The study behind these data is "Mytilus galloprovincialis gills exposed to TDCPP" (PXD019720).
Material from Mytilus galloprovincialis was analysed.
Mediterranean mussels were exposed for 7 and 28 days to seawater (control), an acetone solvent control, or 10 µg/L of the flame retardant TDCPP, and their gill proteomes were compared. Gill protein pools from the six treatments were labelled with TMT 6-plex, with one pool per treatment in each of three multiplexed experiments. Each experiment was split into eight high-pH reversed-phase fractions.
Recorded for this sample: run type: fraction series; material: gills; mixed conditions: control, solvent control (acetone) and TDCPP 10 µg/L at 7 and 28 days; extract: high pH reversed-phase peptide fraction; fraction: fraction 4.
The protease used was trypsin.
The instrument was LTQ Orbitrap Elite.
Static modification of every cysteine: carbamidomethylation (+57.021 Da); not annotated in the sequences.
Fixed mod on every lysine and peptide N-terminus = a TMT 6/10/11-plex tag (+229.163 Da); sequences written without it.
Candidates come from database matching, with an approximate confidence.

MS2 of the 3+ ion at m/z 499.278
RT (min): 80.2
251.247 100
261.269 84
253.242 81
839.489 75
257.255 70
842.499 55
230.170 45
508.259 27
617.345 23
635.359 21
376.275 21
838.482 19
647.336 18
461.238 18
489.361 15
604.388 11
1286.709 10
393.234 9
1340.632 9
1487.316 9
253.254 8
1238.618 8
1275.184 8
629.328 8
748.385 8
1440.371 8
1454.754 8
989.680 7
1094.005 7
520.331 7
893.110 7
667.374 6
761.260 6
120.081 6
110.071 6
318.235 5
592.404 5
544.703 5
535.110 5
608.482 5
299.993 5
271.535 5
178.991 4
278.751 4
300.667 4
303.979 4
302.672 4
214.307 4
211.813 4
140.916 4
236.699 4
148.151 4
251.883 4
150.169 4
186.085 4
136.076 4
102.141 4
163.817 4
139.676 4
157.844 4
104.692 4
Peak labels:
m/z 230.170: cleaved tag
m/z 376.275: y1+
m/z 461.238: b2+
m/z 520.331: y3+
m/z 617.345: y4-H2O+
m/z 629.328: b4-H2O+
m/z 635.359: y4+
m/z 647.336: b4+
m/z 748.385: b5+
Best candidate: ACVSTIDSGK
ID confidence: very likely
Modifications: only the fixed ones; Share of listed intensity explained: 18%; Bond coverage: 6 of 9; Precursor neutral mass: 1494.812 Da